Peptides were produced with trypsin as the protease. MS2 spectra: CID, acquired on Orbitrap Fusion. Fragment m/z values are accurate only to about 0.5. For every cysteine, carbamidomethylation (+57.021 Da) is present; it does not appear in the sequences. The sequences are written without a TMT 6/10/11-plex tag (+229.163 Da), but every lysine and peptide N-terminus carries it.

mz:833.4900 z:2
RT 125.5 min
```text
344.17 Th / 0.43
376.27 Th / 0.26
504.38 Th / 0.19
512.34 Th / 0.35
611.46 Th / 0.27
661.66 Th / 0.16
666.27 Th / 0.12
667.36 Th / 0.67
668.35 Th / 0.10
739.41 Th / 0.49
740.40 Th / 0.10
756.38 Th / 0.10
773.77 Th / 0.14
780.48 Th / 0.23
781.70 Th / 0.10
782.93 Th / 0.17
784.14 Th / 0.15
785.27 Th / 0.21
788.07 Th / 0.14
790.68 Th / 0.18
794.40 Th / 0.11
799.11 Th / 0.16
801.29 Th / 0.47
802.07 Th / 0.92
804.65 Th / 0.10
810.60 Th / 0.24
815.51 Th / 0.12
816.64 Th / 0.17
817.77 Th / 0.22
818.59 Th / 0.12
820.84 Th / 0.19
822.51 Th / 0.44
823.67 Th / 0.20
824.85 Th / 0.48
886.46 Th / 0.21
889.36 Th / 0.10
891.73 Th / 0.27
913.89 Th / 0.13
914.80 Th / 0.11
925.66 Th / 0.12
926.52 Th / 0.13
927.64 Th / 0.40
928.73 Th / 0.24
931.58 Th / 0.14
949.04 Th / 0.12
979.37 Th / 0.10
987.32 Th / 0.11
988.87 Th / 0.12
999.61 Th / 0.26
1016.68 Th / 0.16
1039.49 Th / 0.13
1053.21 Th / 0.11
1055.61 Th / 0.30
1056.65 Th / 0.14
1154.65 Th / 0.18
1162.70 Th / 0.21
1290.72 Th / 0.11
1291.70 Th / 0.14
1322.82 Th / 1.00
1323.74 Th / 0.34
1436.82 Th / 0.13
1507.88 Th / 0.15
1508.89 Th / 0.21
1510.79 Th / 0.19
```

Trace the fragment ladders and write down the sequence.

A neutral mass of 1664.965 Da follows from the precursor at m/z 833.4900 with charge 2+.

From the C-terminus, the y series, with water plus one proton (19.018) as its origin:
y1 376.27: +357.25 = K(+229.16)
y2 504.38: +128.11 = Q
y3 667.36: +162.98 = Y
y4 780.48: +113.12 = L/I
y5 927.64: +147.16 = F
y6 1055.61: +127.97 = Q
y7 1154.65: +99.04 = V
y9 1322.82: +168.17 = a gap that fits A + P (order open)
The whole peptide (MH+) lies 343.15 above the last y ion, matching N with the terminal +229.16

In the b series, reading runs from the N-terminus and begins at a proton (1.007):
b1 344.17: +343.16 = N with the terminal +229.16
b3 512.34: +168.17 = a gap that fits A + P (order open)
b4 611.46: +99.12 = V
b5 739.41: +127.95 = Q
b6 886.46: +147.05 = F
b7 999.61: +113.15 = L/I
b8 1162.70: +163.09 = Y
b9 1290.72: +128.02 = Q
Delta mass, final b ion to full peptide (MH+ minus water): 357.24 = K(+229.16)

What the steps support is N(168.17 Da)VQFLYQK; they leave the rest open. Leu and Ile weigh the same, so both are written L.

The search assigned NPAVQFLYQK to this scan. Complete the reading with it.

168.17: PA, 168.090 by calculation
The peptide's calculated mass is 1664.966 Da.

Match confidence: very strong, 99%
Peak labels: 376.27 y1; 504.38 y2; 667.36 y3; 780.48 y4; 927.64 y5; 1055.61 y6; 1154.65 y7; 1322.82 y9; 344.17 b1; 512.34 b3; 611.46 b4; 739.41 b5; 886.46 b6; 999.61 b7; 1162.70 b8; 1290.72 b9; 824.85 prec-H2O 2+; 668.35 y3 isotope; 740.40 b5 isotope; 928.73 y5 isotope; 1056.65 y6 isotope; 1323.74 y9 isotope